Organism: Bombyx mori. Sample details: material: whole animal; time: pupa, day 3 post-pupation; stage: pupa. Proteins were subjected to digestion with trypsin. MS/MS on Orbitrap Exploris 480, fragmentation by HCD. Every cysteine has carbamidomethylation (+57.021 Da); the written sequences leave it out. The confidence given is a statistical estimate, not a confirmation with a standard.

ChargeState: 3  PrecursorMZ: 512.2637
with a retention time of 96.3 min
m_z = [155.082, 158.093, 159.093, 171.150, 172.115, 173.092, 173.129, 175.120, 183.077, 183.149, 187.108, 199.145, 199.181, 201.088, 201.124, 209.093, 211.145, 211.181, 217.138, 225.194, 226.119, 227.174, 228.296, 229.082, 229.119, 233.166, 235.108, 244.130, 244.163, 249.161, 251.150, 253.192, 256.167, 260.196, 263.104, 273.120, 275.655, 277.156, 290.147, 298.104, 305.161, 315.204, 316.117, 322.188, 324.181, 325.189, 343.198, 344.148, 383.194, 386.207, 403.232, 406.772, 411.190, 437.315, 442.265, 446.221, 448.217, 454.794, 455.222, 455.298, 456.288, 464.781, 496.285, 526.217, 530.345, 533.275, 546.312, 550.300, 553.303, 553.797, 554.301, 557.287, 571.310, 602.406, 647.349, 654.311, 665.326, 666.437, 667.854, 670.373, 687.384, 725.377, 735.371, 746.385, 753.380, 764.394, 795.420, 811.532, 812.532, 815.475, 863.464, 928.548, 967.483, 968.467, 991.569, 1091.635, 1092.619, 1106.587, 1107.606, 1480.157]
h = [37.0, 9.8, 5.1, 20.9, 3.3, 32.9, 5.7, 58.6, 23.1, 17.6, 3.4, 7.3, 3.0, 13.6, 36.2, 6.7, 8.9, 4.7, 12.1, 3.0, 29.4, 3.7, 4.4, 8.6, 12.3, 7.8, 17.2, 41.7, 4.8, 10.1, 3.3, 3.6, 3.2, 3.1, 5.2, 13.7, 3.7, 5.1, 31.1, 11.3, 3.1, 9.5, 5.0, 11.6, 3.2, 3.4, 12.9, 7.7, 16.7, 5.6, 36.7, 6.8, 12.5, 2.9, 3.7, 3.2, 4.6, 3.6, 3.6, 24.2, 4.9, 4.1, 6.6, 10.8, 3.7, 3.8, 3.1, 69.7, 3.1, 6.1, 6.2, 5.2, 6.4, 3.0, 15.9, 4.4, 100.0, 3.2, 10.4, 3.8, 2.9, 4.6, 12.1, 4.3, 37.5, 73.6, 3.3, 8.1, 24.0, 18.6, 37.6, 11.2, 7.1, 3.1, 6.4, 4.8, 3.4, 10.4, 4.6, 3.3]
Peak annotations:
mz,ion
665.326,y5
764.394,y6
550.300,y4
175.120,y1
244.130,DK internal
863.464,y7
753.380,b7-H2O
403.232,y3
201.124,DI-CO internal
173.092,a2
290.147,y2
183.077,b2-H2O
171.150,VV-CO internal
235.108,DF-CO internal
273.120,y2-NH3
201.088,b2
343.198,DKV internal
411.190,b4-H2O
229.119,DI internal
298.104,b3-H2O
526.217,b5-H2O
667.854,y11++
1106.587,y9
158.093,y1-NH3
344.148,DID internal
199.145,VV internal
967.483,b9-H2O
496.285,y8++
991.569,y8
554.301,y9++ M+1
553.797,y9++
386.207,y3-NH3
263.104,DF internal
316.117,b3
654.311,b6-H2O
746.385,y6-H2O
533.275,y4-NH3
275.655,y4++
442.265,DKVV internal
968.467,b9-NH3
Candidate: EADIDKVVDFIDR
Certainty: 99%
Molecular formula: C67H107N17O24
Theoretical neutral mass: 1533.7675 Da
Source protein: Serine hydroxymethyltransferase (692975, Q2F5L3)
Protein's organism: Bombyx mori
Order not shown by the fragments: E1-A2